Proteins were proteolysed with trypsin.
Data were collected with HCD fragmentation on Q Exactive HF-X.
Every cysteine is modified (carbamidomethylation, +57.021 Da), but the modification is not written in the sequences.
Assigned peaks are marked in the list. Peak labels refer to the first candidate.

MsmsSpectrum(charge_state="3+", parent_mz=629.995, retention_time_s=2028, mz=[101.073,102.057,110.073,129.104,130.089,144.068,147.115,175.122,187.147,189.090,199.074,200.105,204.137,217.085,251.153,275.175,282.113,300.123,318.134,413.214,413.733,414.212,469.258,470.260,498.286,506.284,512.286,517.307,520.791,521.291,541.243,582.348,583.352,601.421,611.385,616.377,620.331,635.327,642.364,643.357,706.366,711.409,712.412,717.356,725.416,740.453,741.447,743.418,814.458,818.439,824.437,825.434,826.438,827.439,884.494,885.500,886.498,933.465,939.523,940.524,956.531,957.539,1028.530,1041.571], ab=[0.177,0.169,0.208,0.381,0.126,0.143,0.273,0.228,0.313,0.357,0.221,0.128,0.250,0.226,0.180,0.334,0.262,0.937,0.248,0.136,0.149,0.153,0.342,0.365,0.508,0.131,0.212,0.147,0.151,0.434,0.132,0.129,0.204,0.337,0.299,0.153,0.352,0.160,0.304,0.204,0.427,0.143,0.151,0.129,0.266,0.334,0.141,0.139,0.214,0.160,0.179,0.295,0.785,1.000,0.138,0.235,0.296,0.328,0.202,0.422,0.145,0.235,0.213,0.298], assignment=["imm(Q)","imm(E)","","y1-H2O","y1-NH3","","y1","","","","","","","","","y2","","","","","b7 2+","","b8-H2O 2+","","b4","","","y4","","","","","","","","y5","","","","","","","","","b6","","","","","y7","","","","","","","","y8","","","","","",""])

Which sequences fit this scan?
{"RVNQLNTEDSDVELQK": "99%"}

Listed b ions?
b4, b6 and b7.